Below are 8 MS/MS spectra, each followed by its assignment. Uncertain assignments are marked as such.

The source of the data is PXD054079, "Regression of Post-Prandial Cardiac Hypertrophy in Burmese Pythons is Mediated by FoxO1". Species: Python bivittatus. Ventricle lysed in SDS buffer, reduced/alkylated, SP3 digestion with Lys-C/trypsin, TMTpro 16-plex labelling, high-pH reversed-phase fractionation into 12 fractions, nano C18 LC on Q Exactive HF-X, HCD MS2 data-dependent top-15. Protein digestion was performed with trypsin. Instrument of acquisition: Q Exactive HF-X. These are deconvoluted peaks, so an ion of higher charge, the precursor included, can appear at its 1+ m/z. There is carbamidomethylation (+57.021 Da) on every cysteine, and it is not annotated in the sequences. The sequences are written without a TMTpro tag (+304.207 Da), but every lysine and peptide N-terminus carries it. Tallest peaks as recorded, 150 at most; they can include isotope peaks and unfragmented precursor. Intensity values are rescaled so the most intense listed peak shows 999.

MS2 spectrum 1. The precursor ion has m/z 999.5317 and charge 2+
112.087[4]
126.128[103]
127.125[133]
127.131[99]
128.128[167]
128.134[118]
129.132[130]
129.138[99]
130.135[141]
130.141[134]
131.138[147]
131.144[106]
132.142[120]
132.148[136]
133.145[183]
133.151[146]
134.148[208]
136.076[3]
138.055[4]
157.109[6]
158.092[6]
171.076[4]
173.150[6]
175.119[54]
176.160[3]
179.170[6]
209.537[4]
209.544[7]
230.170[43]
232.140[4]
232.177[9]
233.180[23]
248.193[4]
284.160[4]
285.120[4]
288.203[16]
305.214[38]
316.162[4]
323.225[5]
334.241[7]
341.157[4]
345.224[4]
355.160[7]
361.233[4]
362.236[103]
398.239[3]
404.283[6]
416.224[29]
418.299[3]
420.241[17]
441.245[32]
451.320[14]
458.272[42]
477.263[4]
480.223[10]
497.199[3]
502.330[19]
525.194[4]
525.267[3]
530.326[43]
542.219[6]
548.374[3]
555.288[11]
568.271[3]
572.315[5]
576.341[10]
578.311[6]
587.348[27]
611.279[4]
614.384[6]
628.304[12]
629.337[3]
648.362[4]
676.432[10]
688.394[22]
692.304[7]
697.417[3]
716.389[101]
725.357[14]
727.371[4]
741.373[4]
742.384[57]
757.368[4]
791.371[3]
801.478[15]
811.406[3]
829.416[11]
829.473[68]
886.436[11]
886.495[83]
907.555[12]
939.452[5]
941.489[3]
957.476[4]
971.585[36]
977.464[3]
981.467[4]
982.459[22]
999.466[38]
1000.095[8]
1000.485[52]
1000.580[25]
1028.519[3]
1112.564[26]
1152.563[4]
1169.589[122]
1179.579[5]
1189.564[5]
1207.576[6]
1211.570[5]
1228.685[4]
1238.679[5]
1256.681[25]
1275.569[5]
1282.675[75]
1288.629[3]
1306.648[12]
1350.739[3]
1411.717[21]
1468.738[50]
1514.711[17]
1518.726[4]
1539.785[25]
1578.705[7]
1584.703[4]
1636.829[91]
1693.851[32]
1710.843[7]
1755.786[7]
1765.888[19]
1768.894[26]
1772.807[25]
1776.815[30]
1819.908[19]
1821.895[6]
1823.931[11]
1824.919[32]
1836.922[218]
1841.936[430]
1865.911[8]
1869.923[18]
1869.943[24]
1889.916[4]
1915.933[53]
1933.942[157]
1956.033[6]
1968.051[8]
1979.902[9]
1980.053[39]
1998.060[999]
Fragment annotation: nothing assigned
Best hit: not identified

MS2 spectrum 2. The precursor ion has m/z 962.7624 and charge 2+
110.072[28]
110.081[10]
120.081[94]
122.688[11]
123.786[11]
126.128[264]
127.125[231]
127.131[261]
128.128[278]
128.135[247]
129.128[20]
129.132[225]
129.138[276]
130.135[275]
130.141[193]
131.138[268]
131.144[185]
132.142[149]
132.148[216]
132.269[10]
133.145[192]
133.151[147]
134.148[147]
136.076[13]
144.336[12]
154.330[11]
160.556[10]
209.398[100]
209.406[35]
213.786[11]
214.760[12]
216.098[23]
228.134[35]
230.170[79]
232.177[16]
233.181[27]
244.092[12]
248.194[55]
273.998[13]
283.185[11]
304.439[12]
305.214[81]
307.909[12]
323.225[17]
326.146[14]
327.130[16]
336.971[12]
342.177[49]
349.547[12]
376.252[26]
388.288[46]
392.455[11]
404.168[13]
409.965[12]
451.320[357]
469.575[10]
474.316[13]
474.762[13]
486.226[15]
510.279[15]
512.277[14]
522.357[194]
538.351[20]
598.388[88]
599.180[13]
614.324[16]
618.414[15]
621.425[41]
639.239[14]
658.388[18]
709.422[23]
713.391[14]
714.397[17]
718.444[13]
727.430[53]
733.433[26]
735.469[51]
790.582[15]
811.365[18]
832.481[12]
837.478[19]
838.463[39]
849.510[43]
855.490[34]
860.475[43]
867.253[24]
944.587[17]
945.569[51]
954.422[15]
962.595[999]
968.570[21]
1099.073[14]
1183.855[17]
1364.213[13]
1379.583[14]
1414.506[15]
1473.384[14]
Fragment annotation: nothing assigned
Best hit: unidentified

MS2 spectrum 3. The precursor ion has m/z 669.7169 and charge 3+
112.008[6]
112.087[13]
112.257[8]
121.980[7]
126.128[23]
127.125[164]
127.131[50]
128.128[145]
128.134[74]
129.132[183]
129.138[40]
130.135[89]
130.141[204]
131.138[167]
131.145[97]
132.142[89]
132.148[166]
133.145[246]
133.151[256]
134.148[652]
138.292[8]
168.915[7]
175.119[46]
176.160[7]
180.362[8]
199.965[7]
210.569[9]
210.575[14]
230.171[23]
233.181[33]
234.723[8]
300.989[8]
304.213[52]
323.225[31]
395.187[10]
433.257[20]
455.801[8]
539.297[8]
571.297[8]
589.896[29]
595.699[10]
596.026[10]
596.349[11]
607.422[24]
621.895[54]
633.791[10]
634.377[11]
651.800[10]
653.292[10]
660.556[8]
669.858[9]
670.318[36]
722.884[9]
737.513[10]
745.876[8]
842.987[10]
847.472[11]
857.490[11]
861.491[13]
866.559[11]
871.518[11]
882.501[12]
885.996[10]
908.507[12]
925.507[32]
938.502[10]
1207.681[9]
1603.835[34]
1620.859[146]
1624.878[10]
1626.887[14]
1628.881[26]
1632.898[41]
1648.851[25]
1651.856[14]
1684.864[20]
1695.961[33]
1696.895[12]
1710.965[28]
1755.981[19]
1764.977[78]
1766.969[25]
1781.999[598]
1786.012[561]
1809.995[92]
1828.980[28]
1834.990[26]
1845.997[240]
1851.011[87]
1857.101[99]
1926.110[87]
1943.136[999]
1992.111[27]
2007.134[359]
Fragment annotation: 175.119 is y1, 607.422 is y2, 304.213 is y2(2+), 433.257 is y4(2+), 571.297 is y6(2+), 737.513 is b1, 866.559 is b2, 539.297 is y6-CH4SO(2+), 1207.681 is b5-CH4SO, 908.507 is b7-NH3(2+), 2007.134 is precursor, 112.087 is imm. R-NH3, 126.128 is reporter ion, 127.125 is reporter ion, 127.131 is reporter ion, 128.128 is reporter ion, 128.134 is reporter ion, 129.132 is reporter ion, 129.138 is reporter ion, 130.135 is reporter ion, 130.141 is reporter ion, 131.138 is reporter ion, 131.145 is reporter ion, 132.142 is reporter ion, 132.148 is reporter ion, 133.145 is reporter ion, 133.151 is reporter ion, 134.148 is reporter ion
Best hit: KEM(+15.99)EEEKR (moderate, 65%)

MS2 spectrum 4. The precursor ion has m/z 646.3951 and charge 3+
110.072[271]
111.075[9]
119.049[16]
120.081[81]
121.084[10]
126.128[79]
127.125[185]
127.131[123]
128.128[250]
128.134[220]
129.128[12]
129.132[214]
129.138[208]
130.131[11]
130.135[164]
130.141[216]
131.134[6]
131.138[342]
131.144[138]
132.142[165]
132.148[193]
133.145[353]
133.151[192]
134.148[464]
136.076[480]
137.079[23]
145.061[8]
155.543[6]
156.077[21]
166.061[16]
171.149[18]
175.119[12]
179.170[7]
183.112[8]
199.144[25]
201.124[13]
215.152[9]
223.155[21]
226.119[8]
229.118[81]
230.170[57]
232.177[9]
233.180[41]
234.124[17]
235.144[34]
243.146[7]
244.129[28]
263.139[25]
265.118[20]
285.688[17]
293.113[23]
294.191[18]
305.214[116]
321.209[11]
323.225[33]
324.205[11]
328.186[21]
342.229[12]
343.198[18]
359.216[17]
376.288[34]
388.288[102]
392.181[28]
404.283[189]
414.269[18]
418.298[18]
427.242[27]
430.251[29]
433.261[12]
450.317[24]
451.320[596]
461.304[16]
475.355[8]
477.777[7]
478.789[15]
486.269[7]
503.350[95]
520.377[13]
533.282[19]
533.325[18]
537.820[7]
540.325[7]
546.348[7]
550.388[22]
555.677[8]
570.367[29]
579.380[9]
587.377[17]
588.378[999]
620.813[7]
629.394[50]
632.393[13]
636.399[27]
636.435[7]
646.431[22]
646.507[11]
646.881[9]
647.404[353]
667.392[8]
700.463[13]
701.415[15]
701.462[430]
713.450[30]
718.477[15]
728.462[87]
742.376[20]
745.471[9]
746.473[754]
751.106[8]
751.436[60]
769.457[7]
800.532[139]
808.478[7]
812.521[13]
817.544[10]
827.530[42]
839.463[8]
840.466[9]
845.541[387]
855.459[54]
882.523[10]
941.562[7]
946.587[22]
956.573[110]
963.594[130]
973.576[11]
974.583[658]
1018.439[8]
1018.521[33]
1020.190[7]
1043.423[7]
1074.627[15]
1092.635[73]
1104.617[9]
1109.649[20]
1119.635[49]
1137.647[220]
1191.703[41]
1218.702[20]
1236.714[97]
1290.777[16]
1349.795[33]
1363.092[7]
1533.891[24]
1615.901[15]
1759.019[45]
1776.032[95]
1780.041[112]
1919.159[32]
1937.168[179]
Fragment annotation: 451.320 is y1, 588.378 is y2, 701.462 is y3, 1092.635 is y6, 1191.703 is y7, 418.298 is b1, 746.473 is b4, 845.541 is b5, 1236.714 is b8, 1349.795 is b9, 570.367 is y2-H2O, 1074.627 is y6-H2O, 537.820 is y6-H2O(2+), 751.436 is y10-H2O(2+), 728.462 is b4-H2O, 827.530 is b5-H2O, 1218.702 is b8-H2O, 718.477 is a4, 817.544 is a5, 1937.168 is precursor, 183.112 is int TV-H2O, 201.124 is int TV, 392.181 is int DYI, 110.072 is imm. H, 136.076 is imm. Y, 305.214 is cleaved tag, 126.128 is reporter ion, 127.125 is reporter ion, 127.131 is reporter ion, 128.128 is reporter ion, 128.134 is reporter ion, 129.128 is reporter ion, 129.132 is reporter ion, 129.138 is reporter ion, 130.131 is reporter ion, 130.135 is reporter ion, 130.141 is reporter ion, 131.134 is reporter ion, 131.138 is reporter ion, 131.144 is reporter ion, 132.142 is reporter ion, 132.148 is reporter ion, 133.145 is reporter ion, 133.151 is reporter ion, 134.148 is reporter ion, 111.075 is imm. H iso1, 137.079 is imm. Y iso1
Best hit: LLNTVDYIIHK (low, 50%)

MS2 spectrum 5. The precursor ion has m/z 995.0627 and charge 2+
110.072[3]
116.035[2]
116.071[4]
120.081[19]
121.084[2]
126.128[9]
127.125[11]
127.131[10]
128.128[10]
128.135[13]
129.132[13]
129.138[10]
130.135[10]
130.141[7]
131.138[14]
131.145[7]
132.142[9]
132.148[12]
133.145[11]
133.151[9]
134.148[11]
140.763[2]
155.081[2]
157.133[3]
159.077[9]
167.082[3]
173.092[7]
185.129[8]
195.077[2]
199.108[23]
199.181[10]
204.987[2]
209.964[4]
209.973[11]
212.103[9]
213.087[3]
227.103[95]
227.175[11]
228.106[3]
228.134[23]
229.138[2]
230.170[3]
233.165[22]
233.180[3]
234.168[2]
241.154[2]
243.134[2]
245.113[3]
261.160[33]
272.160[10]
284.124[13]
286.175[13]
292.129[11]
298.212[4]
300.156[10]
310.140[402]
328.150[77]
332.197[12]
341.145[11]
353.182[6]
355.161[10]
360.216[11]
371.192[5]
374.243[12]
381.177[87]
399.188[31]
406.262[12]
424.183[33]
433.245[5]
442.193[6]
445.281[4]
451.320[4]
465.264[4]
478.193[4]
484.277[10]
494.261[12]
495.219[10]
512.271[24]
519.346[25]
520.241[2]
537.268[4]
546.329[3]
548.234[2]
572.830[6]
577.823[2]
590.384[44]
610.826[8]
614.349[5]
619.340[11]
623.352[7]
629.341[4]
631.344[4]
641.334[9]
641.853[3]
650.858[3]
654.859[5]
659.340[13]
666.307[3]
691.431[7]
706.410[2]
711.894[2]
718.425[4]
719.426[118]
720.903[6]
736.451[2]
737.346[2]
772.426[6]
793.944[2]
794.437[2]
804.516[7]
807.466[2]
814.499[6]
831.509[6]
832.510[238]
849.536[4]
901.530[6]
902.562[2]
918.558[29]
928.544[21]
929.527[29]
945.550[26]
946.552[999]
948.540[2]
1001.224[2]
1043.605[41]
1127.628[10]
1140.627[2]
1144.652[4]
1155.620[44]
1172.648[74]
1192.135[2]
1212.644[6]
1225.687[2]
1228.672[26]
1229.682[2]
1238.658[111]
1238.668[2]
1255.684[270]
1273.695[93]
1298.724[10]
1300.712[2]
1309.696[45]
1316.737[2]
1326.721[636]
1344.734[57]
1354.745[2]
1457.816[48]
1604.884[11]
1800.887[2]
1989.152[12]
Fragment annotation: nothing assigned
Best hit: not identified

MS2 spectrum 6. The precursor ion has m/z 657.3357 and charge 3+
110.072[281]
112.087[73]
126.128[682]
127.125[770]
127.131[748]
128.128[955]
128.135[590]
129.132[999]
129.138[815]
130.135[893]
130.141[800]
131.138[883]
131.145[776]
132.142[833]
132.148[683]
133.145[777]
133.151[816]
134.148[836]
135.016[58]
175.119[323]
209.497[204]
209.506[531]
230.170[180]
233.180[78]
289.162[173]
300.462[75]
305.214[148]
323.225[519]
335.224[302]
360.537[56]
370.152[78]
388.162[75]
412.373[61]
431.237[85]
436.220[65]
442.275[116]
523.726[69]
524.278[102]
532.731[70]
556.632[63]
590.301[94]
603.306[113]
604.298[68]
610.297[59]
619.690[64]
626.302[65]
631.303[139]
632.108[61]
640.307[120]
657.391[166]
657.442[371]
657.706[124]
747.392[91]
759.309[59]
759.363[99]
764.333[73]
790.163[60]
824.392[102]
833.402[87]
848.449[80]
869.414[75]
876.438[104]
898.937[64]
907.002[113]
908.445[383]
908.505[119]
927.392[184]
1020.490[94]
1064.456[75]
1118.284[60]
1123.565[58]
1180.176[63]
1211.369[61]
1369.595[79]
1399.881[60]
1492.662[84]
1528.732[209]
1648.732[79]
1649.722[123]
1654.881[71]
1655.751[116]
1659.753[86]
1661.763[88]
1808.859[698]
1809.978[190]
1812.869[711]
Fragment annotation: nothing assigned
Best hit: none found

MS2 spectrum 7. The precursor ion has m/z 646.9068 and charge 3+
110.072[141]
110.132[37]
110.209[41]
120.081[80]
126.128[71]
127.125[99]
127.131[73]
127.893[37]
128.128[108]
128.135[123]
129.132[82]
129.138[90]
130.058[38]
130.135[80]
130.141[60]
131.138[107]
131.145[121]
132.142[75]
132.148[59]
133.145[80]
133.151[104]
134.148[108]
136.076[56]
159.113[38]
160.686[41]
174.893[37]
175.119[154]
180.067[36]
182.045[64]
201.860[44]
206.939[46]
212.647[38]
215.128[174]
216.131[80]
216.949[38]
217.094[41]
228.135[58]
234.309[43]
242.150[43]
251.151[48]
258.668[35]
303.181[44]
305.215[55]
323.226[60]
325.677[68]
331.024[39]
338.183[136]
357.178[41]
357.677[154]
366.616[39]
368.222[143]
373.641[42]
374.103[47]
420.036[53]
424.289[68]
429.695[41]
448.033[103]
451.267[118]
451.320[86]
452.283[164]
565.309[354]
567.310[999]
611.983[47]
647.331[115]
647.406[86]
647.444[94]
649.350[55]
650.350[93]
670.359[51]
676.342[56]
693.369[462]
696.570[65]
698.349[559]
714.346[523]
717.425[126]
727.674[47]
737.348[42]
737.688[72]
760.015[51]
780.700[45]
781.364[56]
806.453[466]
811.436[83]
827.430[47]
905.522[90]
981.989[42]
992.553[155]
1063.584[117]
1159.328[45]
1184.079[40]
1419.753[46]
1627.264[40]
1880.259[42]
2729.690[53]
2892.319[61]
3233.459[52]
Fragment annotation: nothing assigned
Best hit: no confident match

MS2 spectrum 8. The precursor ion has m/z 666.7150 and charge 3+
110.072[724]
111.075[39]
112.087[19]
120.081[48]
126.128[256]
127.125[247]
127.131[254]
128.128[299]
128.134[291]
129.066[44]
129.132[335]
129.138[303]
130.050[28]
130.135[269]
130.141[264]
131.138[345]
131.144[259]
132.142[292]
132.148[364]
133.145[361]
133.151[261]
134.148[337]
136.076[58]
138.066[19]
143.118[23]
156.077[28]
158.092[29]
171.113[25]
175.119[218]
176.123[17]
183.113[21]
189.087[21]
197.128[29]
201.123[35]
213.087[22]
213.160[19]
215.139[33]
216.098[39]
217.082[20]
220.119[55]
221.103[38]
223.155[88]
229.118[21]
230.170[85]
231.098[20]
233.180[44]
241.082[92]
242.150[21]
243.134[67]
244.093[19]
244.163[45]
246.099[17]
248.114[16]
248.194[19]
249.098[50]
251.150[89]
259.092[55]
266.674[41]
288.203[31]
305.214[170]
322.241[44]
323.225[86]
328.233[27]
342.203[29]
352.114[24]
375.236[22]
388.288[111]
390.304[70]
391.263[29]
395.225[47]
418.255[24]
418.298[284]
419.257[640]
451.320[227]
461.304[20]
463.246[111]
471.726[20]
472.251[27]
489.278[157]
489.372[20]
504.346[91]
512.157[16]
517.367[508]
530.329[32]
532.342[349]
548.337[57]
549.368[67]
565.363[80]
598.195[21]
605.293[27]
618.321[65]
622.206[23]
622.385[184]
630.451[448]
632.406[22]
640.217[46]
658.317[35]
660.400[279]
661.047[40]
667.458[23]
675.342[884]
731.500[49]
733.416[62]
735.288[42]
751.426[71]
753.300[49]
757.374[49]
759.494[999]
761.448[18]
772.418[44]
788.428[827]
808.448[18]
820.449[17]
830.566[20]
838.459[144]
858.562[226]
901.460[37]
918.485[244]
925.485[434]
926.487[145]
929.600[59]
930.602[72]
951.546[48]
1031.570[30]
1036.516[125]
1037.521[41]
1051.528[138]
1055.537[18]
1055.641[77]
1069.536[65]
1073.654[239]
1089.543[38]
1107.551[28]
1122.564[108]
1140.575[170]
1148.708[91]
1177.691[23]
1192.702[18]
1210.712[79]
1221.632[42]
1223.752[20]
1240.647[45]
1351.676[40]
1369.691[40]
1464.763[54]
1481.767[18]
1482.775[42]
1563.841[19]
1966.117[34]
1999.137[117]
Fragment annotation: nothing assigned
Best hit: no peptide assigned